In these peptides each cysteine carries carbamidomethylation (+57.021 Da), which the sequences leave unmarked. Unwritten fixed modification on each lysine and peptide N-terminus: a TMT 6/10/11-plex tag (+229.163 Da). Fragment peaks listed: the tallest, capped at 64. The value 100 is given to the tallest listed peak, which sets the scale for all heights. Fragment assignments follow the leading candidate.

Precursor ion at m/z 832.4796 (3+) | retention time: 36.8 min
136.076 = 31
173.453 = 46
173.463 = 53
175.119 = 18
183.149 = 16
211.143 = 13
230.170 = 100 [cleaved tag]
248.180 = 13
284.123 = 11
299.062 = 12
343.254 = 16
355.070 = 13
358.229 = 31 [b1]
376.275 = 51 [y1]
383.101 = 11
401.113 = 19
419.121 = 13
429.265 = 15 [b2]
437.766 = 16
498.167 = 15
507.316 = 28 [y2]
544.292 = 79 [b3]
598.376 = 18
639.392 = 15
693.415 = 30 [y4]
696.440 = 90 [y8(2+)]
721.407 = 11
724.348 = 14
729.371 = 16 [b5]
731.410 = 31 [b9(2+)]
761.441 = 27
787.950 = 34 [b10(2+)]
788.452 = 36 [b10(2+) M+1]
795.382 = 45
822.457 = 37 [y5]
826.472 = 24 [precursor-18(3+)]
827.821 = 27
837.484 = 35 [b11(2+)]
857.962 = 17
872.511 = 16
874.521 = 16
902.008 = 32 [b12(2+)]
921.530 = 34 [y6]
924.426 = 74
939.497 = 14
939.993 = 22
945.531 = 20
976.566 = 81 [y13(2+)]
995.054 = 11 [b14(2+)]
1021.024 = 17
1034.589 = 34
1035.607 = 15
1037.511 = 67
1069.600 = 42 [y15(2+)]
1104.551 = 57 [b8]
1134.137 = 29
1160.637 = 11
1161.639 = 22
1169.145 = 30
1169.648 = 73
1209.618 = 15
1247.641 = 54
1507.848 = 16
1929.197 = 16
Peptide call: QAN(+0.98)GQFIDKLVESVMK
Chance of being right: 0.99
Lower-ranked matches: none in contention
Formula: C103[13C]12H190N23[15N]3O32S
Precursor error: +3.8 ppm
Share of listed intensity explained: 46%
Cleavages seen: 11 of 15
Precursor neutral mass: 2494.417 Da
Stretches of unproven order: G4-Q5, F6-D8, S13-V14

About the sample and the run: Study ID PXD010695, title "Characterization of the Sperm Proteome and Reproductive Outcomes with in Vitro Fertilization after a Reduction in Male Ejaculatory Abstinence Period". Origin (species): Homo sapiens. Recorded for this sample: material: sperm from semen; clinical group: normal. Protein cleavage by trypsin. The instrument was Orbitrap Fusion, and the fragmentation method was HCD.